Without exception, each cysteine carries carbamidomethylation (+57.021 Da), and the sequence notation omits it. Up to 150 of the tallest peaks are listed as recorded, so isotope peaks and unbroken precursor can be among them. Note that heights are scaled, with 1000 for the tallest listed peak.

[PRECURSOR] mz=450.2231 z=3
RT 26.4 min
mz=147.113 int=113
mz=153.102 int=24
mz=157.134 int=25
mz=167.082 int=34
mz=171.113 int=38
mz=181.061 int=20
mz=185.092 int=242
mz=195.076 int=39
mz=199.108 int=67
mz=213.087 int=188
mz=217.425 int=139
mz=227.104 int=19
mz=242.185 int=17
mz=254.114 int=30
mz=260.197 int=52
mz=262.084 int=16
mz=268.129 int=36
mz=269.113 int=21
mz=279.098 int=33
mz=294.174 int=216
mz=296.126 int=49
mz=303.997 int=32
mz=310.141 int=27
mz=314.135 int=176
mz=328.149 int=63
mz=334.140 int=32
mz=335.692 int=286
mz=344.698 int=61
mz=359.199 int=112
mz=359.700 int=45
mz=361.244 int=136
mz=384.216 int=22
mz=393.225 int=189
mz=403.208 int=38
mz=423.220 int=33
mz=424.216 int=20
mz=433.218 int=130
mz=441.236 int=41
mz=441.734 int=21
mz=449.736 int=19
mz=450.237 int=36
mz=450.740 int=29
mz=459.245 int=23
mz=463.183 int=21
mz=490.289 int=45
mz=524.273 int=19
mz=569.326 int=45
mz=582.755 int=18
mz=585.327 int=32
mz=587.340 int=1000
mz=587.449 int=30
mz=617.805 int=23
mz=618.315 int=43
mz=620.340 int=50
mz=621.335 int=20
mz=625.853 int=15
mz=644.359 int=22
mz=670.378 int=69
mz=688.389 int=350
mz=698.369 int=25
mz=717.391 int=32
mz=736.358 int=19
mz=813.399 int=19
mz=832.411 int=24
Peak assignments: 147.113 = y1+, 618.315 = y5+, 717.391 = y6+, 359.199 = y6++, 832.411 = y7+, 617.805 = y11++, 262.084 = b2+, 359.700 = y6++ M+1
Match: NM(+15.99)AAIDVADREK, 90%
Mods: oxidation on M2; Elemental formula: C54H93N17O21S; Theoretical neutral mass: 1347.6453 Da; Error: +1.6 ppm; Explained intensity: 8%; Cleavages seen: 6 of 11; Source protein: CDP-diacylglycerol--inositol 3-phosphatidyltransferase (cdipt, Q6NYP5); Protein positions: 196-207; Species: Danio rerio; Observed mass: 1347.647 Da; Residues whose order the peaks leave open: A3-I5, A8-E11

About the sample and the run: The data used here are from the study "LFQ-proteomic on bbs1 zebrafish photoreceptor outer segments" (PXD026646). The sample under study is from Danio rerio. Digested with trypsin. Spectra were recorded on Q Exactive HF using HCD fragmentation.